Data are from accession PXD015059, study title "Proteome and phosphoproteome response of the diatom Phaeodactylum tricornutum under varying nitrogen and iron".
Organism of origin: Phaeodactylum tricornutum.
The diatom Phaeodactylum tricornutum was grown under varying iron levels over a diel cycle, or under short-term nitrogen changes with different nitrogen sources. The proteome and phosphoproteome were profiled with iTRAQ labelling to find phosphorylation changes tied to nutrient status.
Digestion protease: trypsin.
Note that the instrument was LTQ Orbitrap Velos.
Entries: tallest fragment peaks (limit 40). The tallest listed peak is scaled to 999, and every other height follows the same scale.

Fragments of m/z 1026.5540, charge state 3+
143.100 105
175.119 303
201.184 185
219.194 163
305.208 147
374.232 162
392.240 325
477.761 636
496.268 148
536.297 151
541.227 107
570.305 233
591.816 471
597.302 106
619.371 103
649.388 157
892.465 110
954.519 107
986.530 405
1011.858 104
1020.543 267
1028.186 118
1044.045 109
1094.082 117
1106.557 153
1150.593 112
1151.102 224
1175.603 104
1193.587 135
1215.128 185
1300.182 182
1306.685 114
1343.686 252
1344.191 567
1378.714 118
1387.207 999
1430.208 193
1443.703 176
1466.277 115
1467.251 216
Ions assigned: 175.119 -> y1, 392.240 -> b1, 477.761 -> y7(2+), 536.297 -> b3, 570.305 -> y4, 591.816 -> y9(2+), 649.388 -> b4, 892.465 -> b6, 954.519 -> y7, 986.530 -> y16(2+), 1020.543 -> precursor-18(3+), 1044.045 -> y17(2+), 1106.557 -> b8, 1150.593 -> y19(2+), 1151.102 -> y19(2+) iso1, 1175.603 -> b9-18, 1193.587 -> b9, 1215.128 -> y20(2+), 1300.182 -> y22(2+), 1306.685 -> b10, 1343.686 -> y23(2+), 1344.191 -> y23(2+) iso1, 1378.714 -> b22(2+), 1443.703 -> y11-17
Candidate: (+304.21)-SSGIENVDSIVLVYDLDRVETFFR (strong)
Share of listed intensity explained: 64%
Protein: EF-hand domain-containing protein (PHATRDRAFT_45953, B7FZ98)
Taxon: Phaeodactylum tricornutum
Order not fixed by the main ion series: V11-D15, L16-D17, R18-E20, T21-F22